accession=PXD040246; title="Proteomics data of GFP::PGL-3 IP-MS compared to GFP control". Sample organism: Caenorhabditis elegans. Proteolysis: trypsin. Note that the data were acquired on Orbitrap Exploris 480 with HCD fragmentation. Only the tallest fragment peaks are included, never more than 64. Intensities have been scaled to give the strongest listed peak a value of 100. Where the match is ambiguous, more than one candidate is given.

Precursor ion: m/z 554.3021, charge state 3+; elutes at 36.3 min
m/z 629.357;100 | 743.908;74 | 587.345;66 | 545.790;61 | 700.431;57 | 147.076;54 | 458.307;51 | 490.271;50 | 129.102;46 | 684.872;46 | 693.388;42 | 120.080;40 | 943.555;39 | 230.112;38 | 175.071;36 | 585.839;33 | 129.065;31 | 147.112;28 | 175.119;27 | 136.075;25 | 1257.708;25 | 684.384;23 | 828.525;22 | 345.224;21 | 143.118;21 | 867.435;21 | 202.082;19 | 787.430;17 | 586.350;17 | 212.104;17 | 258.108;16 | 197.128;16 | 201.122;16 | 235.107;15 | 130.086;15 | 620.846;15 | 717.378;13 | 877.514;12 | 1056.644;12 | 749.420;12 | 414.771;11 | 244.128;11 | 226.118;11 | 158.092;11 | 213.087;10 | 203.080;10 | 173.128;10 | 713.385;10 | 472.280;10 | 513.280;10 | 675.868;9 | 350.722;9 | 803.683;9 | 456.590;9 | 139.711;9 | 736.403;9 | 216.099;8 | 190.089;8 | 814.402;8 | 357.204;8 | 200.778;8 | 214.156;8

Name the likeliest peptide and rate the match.
* SSTQSNIDKLELAVR - 99%

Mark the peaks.
629.357: y11 2+
743.908: y13 2+
587.345: y5
700.431: y6
147.076: a2
458.307: y4
684.872: y12-NH3 2+
693.388: y12 2+
943.555: y8
230.112: int. TQ
175.071: b2
585.839: y10 2+
175.119: y1
1257.708: y11
684.384: y12-H2O 2+
828.525: y7
345.224: y3
202.082: int. SN
787.430: y14 2+
212.104: int. TQ-H2O
258.108: b3-H2O
620.846: y11-NH3 2+
1056.644: y9
414.771: y7 2+
244.128: int. DK
158.092: y1-NH3
472.280: y8 2+
350.722: y6 2+

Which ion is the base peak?
m/z 629.357 represents y11 2+, namely the last 11 residues (SNIDKLELAVR), charge 2+.

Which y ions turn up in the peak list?
y1, y3, y4, y5, y6, y7, y8, y9, y10, y11, y12, y13 and y14.

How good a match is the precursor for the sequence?
We calculate m/z 554.3003, so the error is +3.2 ppm.

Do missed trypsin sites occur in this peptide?
The sequence shows 1: after K9.